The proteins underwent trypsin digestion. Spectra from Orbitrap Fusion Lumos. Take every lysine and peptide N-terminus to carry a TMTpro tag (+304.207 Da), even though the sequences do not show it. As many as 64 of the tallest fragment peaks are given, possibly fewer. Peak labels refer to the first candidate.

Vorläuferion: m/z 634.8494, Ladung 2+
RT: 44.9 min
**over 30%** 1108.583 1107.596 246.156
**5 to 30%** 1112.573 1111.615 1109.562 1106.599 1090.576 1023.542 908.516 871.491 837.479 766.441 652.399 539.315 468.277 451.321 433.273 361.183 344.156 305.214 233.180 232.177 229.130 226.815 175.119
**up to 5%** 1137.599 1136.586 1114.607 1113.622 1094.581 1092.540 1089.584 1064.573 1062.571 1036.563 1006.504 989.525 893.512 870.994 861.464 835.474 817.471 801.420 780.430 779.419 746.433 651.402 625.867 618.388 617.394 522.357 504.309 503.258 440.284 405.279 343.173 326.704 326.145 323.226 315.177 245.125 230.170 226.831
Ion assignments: y_1 175.119, y_2 246.156, y_3 361.183, y_5 503.258, y_8 801.420, b_1 468.277, b_2 539.315, b_3 652.399, b_4 766.441, b_5 837.479, b_6 908.516, b_7 1023.542, b_8 1094.581, y_2-NH3 229.130, y_3-H2O 343.173, y_3-NH3 344.156, a_1 440.284, whole tag 305.214
Best match: YALNAAN(deam)AR (0.99)
PTMs: deamidation on N7 | Molecular formula: C49[13C]7H90N14[15N]2O17 | Precursor mass error: -0.2 ppm | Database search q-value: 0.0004 | Precursor neutral mass: 1267.684 Da | Order not shown by the fragments: none